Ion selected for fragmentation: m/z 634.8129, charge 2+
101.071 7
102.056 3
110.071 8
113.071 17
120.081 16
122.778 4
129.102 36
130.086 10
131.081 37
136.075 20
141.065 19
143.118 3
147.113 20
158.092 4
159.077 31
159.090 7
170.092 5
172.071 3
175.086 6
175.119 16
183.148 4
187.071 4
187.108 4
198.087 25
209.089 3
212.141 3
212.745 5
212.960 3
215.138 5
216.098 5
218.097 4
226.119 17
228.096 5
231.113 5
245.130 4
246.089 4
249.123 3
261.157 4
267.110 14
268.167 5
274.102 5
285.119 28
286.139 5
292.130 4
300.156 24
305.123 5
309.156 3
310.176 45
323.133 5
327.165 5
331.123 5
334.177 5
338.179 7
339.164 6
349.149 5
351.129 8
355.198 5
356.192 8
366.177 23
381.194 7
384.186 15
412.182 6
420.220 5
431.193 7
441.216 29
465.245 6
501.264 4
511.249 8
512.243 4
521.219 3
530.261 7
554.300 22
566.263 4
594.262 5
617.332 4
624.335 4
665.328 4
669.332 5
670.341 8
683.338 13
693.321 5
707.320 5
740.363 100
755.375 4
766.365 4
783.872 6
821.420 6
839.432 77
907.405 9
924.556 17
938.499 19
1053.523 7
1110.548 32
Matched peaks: 147.113 = y1+, 310.176 = y2+, 441.216 = y3+, 554.300 = y4+, 683.338 = y5+, 740.363 = y6+, 839.432 = y7+, 420.220 = y7++, 938.499 = y8+, 1053.523 = y9+, 1110.548 = y10+, 159.077 = b2+, 216.098 = b3+, 331.123 = b4+, 129.102 = y1-H2O+, 130.086 = y1-NH3+, 665.328 = y5-H2O+, 821.420 = y7-H2O+, 141.065 = b2-H2O+, 198.087 = b3-H2O+, 412.182 = b5-H2O+, 511.249 = b6-H2O+, 131.081 = a2+, 187.071 = int. GE, 245.130 = int. LM, 274.102 = int. TGS[Formyl], 286.139 = int. VGE, 300.156 = int. GEL, 431.193 = int. GELM, 102.056 = imm. E, 136.075 = imm. Y
Top candidate: GTGS[Formyl]VVGELMYK
Confidence in the match: good, 90%
Modifications: formylation on S4; Monoisotopic mass: 1267.6118 Da; Error: -0.5 ppm; Share of listed intensity explained: 59%; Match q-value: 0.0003; Protein: Electrogenic aspartate/glutamate antiporter SLC25A12, mitochondrial (Slc25a12, Q8BH59); Taxon: Mus musculus; Precursor neutral mass: 1267.611 Da; Order taken from the database: G1-T2

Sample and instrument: Organism: Mus musculus. Sample details: genotype: wild type; material: heart; extract: integral membrane fraction (carbonate-extracted); time: adult. Proteins were digested with trypsin.